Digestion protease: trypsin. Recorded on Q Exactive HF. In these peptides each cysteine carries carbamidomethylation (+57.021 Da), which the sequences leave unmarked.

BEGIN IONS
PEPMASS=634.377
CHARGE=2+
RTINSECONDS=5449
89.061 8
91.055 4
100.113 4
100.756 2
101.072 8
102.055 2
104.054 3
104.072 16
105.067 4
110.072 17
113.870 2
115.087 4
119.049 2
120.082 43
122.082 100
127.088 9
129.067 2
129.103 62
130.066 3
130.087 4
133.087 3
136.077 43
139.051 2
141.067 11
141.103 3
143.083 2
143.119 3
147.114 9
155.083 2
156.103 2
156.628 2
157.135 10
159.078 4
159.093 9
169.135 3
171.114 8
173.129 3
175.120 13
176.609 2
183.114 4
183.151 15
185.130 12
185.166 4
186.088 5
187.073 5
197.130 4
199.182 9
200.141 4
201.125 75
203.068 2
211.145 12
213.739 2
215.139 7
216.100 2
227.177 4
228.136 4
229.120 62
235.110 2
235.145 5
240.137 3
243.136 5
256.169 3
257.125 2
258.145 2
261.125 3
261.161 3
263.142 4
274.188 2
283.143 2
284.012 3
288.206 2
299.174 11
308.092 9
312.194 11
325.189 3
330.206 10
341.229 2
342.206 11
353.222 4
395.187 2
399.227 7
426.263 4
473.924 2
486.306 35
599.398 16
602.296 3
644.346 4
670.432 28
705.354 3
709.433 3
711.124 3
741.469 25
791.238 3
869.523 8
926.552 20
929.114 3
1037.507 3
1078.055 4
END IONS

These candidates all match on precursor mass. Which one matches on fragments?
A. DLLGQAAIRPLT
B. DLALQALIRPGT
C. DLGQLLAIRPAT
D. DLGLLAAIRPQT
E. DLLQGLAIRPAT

Choose A, DLLGQAAIRPLT. Matching b and y ions: 10 for A, 1 for B, 2 for C, 3 for D and 4 for E.

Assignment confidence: 99%
Peak assignments: y3 330.206; y4 486.306; y5 599.398; y6 670.432; y7 741.469; y8 869.523; y9 926.552; b2 229.120; b3 342.206; b4 399.227; y1-H2O 102.055; y2-H2O 215.139; y3-H2O 312.194; y8-H2O^2 426.263; a2 201.125; int AAI 256.169; int GQA 257.125; int LGQ 299.174; Imm-Q 101.072